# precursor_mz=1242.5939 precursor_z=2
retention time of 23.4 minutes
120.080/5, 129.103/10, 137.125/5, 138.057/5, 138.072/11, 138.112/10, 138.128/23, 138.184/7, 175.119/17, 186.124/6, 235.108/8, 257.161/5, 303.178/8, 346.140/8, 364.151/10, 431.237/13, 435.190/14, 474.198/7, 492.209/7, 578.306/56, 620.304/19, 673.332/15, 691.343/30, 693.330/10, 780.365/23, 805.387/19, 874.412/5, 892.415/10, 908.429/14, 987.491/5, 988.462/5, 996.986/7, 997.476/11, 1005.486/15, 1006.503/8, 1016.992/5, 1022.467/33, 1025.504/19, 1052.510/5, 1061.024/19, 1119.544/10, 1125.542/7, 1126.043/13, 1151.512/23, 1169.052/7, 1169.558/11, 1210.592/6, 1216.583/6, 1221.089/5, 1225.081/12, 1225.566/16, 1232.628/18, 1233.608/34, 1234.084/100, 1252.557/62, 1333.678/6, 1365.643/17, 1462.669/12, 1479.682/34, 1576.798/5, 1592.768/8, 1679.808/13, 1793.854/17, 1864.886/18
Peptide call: FSEAGKANSLNITENQSDFQQR [confident]
Molecular formula: C104H162N32O39; Calculated monoisotopic mass: 2483.1677 Da; Precursor error: +2.2 ppm; Explained intensity: 80%; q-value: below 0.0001; Source protein: Alpha,alpha-trehalose-phosphate synthase (Celly_2540, F0RIL3); Residues: 243-264; Organism: Cellulophaga lytica; Measured neutral mass: 2483.173 Da
Peak identities: Imm-F = 120.080 | y1 = 175.119 | internal GK = 186.124 | b2 = 235.108 | internal AGK = 257.161 | y2 = 303.178 | b3-H2O = 346.140 | b3 = 364.151 | y3 = 431.237 | b4 = 435.190 | b5-H2O = 474.198 | b5 = 492.209 | y4 = 578.306 | b6 = 620.304 | b7-H2O = 673.332 | b7 = 691.343 | y5 = 693.330 | y6 = 780.365 | b8 = 805.387 | b9-H2O = 874.412 | b9 = 892.415 | y7 = 908.429 | b10-H2O = 987.491 | y17++ = 996.986 | y18-NH3++ = 1016.992 | y8 = 1022.467 | y18++ = 1025.504 | y19-NH3++ = 1052.510 | y19++ = 1061.024 | b11 = 1119.544 | y20++ = 1125.542 | y20++ isotope = 1126.043 | y9 = 1151.512 | y21++ = 1169.052 | y21++ isotope = 1169.558 | b12 = 1232.628 | prec-NH3++ = 1234.084 | y10 = 1252.557 | b13 = 1333.678 | y11 = 1365.643 | y12-NH3 = 1462.669 | y12 = 1479.682 | y13 = 1592.768 | y14 = 1679.808 | y15 = 1793.854 | y16 = 1864.886

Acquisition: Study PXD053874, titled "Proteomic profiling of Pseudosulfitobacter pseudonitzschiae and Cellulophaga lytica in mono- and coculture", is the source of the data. Species listed for the study: Cellulophaga lytica and Pseudosulfitobacter pseudonitzschiae. Digest: trypsin. Precursors were fragmented using HCD; instrument: Orbitrap Exploris 480.